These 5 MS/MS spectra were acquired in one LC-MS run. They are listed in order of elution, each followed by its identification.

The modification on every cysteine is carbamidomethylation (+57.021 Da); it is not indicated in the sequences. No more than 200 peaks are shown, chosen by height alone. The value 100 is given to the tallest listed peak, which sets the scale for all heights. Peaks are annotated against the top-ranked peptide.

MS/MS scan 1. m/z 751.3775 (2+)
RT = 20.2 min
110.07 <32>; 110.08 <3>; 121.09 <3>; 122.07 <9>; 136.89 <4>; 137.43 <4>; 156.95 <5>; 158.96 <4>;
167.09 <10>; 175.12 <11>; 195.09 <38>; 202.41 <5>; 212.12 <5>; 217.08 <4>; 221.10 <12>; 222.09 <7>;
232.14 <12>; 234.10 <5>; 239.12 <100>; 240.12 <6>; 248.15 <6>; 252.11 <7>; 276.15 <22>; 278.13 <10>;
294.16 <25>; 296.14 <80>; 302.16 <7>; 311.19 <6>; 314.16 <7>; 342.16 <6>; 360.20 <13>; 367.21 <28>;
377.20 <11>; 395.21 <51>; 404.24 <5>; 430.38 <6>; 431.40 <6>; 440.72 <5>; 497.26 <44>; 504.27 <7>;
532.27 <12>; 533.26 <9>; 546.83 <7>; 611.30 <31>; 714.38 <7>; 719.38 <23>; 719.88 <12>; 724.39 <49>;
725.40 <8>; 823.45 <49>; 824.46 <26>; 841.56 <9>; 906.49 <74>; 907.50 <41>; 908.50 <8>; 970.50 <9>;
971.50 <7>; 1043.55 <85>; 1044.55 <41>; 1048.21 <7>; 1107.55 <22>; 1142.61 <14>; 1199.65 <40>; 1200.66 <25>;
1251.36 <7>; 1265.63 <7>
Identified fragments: 175.12: y1+ +R | 232.14: y2+ +G | 360.20: y3+ +Q | 497.26: y4+ +H | 611.30: y5+ +N | 724.39: y6+ +L | 970.50: y8+ +M(ox)V | 1107.55: y9+ +H | 239.12: b2+ +TH | 296.14: b3+ +G | 395.21: b4+ +V | 532.27: b5+ +H | 906.49: y8-CH4SO+ | 1043.55: y9-CH4SO+ | 1199.65: y11-CH4SO+ | 221.10: b2-H2O+ | 278.13: b3-H2O+ | 377.20: b4-H2O+ | 367.21: a4+ | 504.27: a5+ | 719.38: parent-CH4SO++ | 167.09: int. HG-CO | 195.09: int. HG | 252.11: int. NH | 294.16: int. HGV | 110.07: imm H | 240.12: b2+ isotope | 719.88: parent-CH4SO++ isotope | 725.40: y6+ isotope | 907.50: y8-CH4SO+ isotope | 908.50: y8-CH4SO+ 2nd isotope | 971.50: y8+ isotope | 1044.55: y9-CH4SO+ isotope | 1200.66: y11-CH4SO+ isotope
Likeliest peptide: THGVHM(ox)VLNHQGR
Match confidence: firm, 99%
Other possibilities: none in contention
Modified residues: oxidation on M6; Molecular formula: C62H100N24O18S; Matched intensity: 78%; Taxon: Homo sapiens; Measured neutral mass: 1500.740 Da

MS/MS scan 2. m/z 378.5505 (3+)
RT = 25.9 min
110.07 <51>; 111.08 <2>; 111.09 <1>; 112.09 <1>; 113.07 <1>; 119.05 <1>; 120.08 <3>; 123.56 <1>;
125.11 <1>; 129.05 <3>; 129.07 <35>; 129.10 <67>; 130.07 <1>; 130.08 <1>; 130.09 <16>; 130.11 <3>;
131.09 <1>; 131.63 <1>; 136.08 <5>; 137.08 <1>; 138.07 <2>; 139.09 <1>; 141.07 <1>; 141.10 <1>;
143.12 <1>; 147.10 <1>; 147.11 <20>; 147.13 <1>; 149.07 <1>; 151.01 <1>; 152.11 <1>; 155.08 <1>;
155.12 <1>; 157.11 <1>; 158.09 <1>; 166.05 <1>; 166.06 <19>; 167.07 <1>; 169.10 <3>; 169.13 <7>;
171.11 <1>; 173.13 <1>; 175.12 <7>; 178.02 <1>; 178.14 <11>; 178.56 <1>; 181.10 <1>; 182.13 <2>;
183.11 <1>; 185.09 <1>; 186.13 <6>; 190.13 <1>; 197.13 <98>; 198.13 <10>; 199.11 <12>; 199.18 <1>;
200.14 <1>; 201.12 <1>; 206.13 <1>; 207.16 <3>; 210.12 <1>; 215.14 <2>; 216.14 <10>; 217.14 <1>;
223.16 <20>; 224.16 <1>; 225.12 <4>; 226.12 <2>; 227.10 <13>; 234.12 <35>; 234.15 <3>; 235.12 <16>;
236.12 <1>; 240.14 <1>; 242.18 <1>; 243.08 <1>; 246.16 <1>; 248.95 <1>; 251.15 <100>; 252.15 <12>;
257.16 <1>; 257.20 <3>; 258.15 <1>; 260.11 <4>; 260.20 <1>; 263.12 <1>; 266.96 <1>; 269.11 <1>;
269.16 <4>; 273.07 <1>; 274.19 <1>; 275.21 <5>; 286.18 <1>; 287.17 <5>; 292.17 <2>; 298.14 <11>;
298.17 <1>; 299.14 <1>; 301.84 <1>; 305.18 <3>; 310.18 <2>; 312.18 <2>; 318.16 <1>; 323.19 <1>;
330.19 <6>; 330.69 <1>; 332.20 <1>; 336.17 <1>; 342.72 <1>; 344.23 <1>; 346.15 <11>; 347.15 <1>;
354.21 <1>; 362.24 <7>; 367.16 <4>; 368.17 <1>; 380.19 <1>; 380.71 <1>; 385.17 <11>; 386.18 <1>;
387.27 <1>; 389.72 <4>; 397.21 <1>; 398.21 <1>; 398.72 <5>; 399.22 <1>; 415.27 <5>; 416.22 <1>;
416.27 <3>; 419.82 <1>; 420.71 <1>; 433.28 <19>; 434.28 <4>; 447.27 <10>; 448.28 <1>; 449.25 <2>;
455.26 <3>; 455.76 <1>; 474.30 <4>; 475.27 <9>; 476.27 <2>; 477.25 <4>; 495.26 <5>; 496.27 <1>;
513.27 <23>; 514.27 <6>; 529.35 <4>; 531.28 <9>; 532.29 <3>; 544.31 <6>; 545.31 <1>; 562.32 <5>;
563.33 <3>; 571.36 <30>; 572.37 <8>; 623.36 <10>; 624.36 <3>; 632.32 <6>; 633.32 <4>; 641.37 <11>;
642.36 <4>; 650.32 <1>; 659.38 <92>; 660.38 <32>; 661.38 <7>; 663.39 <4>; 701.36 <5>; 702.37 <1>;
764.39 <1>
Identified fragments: 147.11: y1+ +K | 275.21: y2+ +K | 362.24: y3+ +S | 433.28: y4+ +A | 562.32: y5+ +E | 659.38: y6+ +P | 330.19: y6++ | 398.72: y7++ +H | 455.26: y8++ +L | 225.12: b2+ +(pyro)-QI | 475.27: b4+ +LH | 701.36: b6+ +PE | 129.10: y1-H2O+ | 130.09: y1-NH3+ | 257.20: y2-H2O+ | 344.23: y3-H2O+ | 415.27: y4-H2O+ | 544.31: y5-H2O+ | 641.37: y6-H2O+ | 389.72: y7-H2O++ | 197.13: a2+ | 447.27: a4+ | 269.16: int. ASK-H2O | 287.17: int. ASK | 298.14: int. PEA | 385.17: int. PEAS | 416.22: int. EASK | 477.25: int. LHPE | 513.27: int. PEASK | 110.07: imm H | 111.08: imm H isotope | 131.09: y1-NH3+ isotope | 198.13: a2+ isotope | 299.14: int. PEA isotope | 330.69: y6++ isotope | 386.18: int. PEAS isotope | 399.22: y7++ isotope | 416.27: y4-H2O+ isotope | 434.28: y4+ isotope | 448.28: a4+ isotope | 455.76: y8++ isotope | 476.27: b4+ isotope | 514.27: int. PEASK isotope | 545.31: y5-H2O+ isotope | 563.33: y5+ isotope | 642.36: y6-H2O+ isotope | 660.38: y6+ isotope | 661.38: y6+ 2nd isotope | 702.37: b6+ isotope
Likeliest peptide: (pyro)-QILHPEASKK
Match confidence: firm, 99%
Other possibilities: none in contention
Modified residues: cyclisation to pyroglutamate on the N-terminus; Molecular formula: C51H84N14O15; Matched intensity: 53%; Taxon: Homo sapiens; Measured neutral mass: 1132.630 Da

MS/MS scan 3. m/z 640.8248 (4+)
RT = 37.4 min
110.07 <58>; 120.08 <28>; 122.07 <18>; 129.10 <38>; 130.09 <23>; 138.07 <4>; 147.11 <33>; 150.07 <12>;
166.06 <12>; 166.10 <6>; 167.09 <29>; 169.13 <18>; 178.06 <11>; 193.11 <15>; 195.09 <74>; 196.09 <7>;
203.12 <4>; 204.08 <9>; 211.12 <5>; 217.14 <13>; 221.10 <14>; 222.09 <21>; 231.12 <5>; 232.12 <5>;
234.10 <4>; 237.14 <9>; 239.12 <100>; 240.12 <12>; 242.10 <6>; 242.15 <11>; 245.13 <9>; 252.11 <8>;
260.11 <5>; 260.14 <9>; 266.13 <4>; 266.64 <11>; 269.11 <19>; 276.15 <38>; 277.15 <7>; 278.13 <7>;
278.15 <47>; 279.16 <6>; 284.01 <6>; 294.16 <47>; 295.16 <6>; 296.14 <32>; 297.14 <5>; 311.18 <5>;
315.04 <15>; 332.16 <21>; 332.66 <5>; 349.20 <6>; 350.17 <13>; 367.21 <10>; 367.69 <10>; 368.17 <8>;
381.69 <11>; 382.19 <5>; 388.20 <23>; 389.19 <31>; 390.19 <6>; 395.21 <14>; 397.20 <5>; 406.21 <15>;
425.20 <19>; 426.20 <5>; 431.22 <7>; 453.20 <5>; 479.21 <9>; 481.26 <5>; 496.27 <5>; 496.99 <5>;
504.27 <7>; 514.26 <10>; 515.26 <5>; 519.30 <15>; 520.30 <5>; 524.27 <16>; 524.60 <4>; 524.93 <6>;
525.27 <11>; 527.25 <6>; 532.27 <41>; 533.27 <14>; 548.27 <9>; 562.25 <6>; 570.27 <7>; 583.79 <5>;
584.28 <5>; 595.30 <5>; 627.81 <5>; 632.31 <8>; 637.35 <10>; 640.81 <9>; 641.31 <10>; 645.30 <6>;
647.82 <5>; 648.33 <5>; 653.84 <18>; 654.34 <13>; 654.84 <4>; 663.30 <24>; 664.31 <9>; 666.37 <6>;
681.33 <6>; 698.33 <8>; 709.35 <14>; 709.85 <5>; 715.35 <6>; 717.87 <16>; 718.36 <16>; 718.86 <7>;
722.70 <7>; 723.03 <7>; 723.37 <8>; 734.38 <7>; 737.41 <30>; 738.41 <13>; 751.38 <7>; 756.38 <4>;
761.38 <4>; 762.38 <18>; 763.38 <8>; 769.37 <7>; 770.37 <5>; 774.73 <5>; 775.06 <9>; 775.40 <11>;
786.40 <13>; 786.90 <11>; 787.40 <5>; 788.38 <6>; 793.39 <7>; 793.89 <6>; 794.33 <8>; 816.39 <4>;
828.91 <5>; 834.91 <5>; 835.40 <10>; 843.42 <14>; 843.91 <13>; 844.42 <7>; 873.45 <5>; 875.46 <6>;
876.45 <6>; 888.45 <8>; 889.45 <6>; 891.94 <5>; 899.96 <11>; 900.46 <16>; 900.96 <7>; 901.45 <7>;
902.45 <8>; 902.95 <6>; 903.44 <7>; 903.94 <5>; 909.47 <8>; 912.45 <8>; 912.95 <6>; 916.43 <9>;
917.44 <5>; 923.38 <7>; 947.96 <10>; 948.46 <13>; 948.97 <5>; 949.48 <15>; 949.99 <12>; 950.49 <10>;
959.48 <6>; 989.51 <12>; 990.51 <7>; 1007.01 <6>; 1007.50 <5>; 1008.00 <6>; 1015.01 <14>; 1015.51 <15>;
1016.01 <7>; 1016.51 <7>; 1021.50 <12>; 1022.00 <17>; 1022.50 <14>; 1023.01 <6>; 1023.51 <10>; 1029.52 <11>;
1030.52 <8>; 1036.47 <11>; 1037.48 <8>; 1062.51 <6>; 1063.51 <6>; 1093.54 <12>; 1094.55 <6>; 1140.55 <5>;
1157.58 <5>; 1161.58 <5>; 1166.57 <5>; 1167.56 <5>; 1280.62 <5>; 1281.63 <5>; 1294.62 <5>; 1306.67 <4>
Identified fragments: 147.11: y1+ +K | 278.15: y2+ +M | 406.21: y3+ +Q | 519.30: y4+ +I | 666.37: y5+ +F | 737.41: y6+ +A | 1093.54: y10+ | 1306.67: y12+ +GR | 653.84: y12++ | 717.87: y13++ +Q | 786.40: y14++ +H | 843.42: y15++ +N | 899.96: y16++ +L | 1015.01: y18++ +MV | 722.70: y19+++ +H | 774.73: y21+++ +GV | 239.12: b2+ +TH | 296.14: b3+ +G | 395.21: b4+ +V | 532.27: b5+ +H | 266.64: b5++ | 663.30: b6+ +M | 332.16: b6++ | 762.38: b7+ +V | 381.69: b7++ | 875.46: b8+ +L | 989.51: b9+ +N | 627.81: b11++ +HQ | 912.45: b17++ | 947.96: b18++ +A | 632.31: b18+++ | 1021.50: b19++ +F | 129.10: y1-H2O+ | 130.09: y1-NH3+ | 260.14: y2-H2O+ | 388.20: y3-H2O+ | 389.19: y3-NH3+ | 835.40: y7-NH3+ | 709.35: y13-NH3++ | 221.10: b2-H2O+ | 278.13: b3-H2O+ | 514.26: b5-H2O+ | 645.30: b6-H2O+ | 1294.62: b12-NH3+ | 903.44: b17-H2O++ | 211.12: a2+ | 367.21: a4+ | 504.27: a5+ | 734.38: a7+ | 167.09: int. HG-CO | 195.09: int. HG | 203.12: int. MV-CO | 231.12: int. MV | 237.14: int. VH | 242.15: int. IQ | 252.11: int. NH | 260.11: int. QM | 266.13: int. HQ | 269.11: int. HM | 294.16: int. HGV | 311.18: int. GRP | 368.17: int. VHM | 425.20: int. GVHM | 431.22: int. HGVH | 481.26: int. HMVL | 110.07: imm H | 120.08: imm F | 196.09: int. HG isotope | 240.12: b2+ isotope | 279.16: y2+ isotope | 295.16: int. HGV isotope | 297.14: b3+ isotope | 332.66: b6++ isotope | 382.19: b7++ isotope | 426.20: int. GVHM isotope | 515.26: b5-H2O+ isotope | 520.30: y4+ isotope | 533.27: b5+ isotope | 654.34: y12++ isotope | 654.84: y12++ 2nd isotope | 664.31: b6+ isotope | 709.85: y13-NH3++ isotope | 718.36: y13++ isotope | 718.86: y13++ 2nd isotope | 723.03: y19+++ isotope | 723.37: y19+++ 2nd isotope | 738.41: y6+ isotope | 763.38: b7+ isotope | 775.06: y21+++ isotope | 775.40: y21+++ 2nd isotope | 786.90: y14++ isotope | 787.40: y14++ 2nd isotope | 843.91: y15++ isotope | 844.42: y15++ 2nd isotope | 900.46: y16++ isotope | 900.96: y16++ 2nd isotope | 903.94: b17-H2O++ isotope | 912.95: b17++ isotope | 948.46: b18++ isotope | 948.97: b18++ 2nd isotope | 990.51: b9+ isotope | 1015.51: y18++ isotope | 1016.01: y18++ 2nd isotope | 1016.51: y18++ 3rd isotope | 1022.00: b19++ isotope | 1022.50: b19++ 2nd isotope | 1094.55: y10+ isotope
Likeliest peptide: THGVHMVLNHQGRPSGDAFIQMK
Match confidence: firm, 99%
Other possibilities: none in contention
Modified residues: none; Molecular formula: C110H174N36O31S2; Matched intensity: 67%; Taxon: Homo sapiens; Measured neutral mass: 2559.270 Da

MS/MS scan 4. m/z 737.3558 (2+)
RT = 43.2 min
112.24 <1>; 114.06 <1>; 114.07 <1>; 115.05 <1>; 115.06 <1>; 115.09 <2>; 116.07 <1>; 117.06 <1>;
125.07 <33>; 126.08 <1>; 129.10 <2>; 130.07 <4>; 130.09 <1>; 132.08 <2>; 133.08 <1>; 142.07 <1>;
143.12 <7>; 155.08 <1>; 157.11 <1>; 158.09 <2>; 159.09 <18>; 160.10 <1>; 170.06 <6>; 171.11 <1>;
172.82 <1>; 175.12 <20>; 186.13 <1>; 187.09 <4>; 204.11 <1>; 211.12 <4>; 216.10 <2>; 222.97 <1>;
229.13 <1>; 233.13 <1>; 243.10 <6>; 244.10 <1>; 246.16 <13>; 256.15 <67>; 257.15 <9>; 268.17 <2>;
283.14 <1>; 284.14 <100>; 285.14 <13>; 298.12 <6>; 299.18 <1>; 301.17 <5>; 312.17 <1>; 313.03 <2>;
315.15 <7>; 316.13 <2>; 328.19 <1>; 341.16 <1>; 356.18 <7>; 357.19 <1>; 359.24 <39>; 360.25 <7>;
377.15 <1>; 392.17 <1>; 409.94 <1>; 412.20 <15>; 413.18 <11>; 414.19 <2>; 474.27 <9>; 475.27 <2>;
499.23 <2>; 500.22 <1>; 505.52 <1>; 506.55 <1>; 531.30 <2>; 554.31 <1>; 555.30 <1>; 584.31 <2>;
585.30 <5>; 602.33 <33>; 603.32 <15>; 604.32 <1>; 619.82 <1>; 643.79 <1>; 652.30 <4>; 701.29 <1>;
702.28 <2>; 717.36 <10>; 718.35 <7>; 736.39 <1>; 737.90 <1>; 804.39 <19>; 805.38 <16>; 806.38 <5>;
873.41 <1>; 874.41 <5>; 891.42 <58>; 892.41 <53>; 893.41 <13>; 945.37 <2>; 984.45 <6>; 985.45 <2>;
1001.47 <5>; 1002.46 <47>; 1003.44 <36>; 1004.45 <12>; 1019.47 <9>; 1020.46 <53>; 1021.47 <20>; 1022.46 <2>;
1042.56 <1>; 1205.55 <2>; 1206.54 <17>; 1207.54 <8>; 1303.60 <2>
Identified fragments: 175.12: y1+ +R | 246.16: y2+ +A | 359.24: y3+ +I | 474.27: y4+ +D | 602.33: y5+ +Q | 717.36: y6+ +D | 804.39: y7+ +S | 891.42: y8+ +S | 1020.46: y9+ +Q(deam) | 1206.54: y10+ +W | 1303.60: y11+ +P | 652.30: y11++ | 171.11: b2+ +GL | 268.17: b3+ +P | 157.11: y1-H2O+ | 158.09: y1-NH3+ | 229.13: y2-NH3+ | 584.31: y5-H2O+ | 585.30: y5-NH3+ | 873.41: y8-H2O+ | 1002.46: y9-H2O+ | 1003.44: y9-NH3+ | 643.79: y11-NH3++ | 143.12: a2+ | 256.15: int. PW-CO | 284.14: int. PW | 316.13: int. WQ(deam) | 413.18: int. PWQ(deam) | 500.22: int. PWQ(deam)S | 702.28: int. PWQ(deam)SSD | 159.09: imm W | 160.10: imm W isotope | 257.15: int. PW-CO isotope | 285.14: int. PW isotope | 360.25: y3+ isotope | 414.19: int. PWQ(deam) isotope | 475.27: y4+ isotope | 1004.45: y9-NH3+ isotope | 1021.47: y9+ isotope | 1022.46: y9+ 2nd isotope | 1207.54: y10+ isotope
Likeliest peptide: GLPWQ(deam)SSDQDIAR
Match confidence: firm, 99%
Other possibilities: none in contention
Modified residues: deamidation on Q5; Molecular formula: C63H96N18O23; Matched intensity: 70%; Taxon: Homo sapiens; Measured neutral mass: 1472.697 Da

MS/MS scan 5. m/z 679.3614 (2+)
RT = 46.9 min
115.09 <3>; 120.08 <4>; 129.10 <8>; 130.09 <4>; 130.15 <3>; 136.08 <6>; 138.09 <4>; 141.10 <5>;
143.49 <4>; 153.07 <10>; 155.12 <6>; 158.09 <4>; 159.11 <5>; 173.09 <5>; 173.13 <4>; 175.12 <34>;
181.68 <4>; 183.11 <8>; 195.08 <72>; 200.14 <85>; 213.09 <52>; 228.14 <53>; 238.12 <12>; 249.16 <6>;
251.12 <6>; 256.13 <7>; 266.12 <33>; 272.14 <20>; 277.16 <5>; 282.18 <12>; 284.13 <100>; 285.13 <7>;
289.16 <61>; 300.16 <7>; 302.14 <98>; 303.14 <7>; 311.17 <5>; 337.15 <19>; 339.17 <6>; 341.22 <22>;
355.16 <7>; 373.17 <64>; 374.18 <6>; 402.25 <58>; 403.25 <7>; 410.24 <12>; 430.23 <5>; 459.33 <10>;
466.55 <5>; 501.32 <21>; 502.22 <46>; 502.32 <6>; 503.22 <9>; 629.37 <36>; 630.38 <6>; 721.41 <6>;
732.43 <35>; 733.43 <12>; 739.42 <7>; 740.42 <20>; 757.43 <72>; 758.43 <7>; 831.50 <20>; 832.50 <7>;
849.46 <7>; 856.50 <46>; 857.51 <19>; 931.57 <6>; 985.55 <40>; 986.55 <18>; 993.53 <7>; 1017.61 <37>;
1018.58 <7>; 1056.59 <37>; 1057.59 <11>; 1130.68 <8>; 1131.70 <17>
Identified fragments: 175.12: y1+ +R | 289.16: y2+ +N | 402.25: y3+ +L | 501.32: y4+ +V | 629.37: y5+ +Q | 757.43: y6+ +Q | 856.50: y7+ +V | 985.55: y8+ +E | 1056.59: y9+ +A | 302.14: b3+ +(ac)-STA | 373.17: b4+ +A | 502.22: b5+ +E | 158.09: y1-NH3+ | 272.14: y2-NH3+ | 740.42: y6-NH3+ | 213.09: b2-H2O+ | 284.13: b3-H2O+ | 355.16: b4-H2O+ | 173.09: int. TA | 200.14: int. VQ-CO | 228.14: int. VQ | 300.16: int. AEV | 341.22: int. QVL | 285.13: b3-H2O+ isotope | 303.14: b3+ isotope | 374.18: b4+ isotope | 403.25: y3+ isotope | 502.32: y4+ isotope | 503.22: b5+ isotope | 630.38: y5+ isotope | 758.43: y6+ isotope | 857.51: y7+ isotope | 986.55: y8+ isotope | 1057.59: y9+ isotope
Likeliest peptide: (ac)-STAAEVQQVLNR
Match confidence: firm, 99%
Other possibilities: none in contention
Modified residues: acetylation on the N-terminus; Molecular formula: C56H96N18O21; Matched intensity: 70%; Measured neutral mass: 1356.708 Da

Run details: Species of origin: Homo sapiens. The digest was prepared with trypsin. Fragmentation: HCD.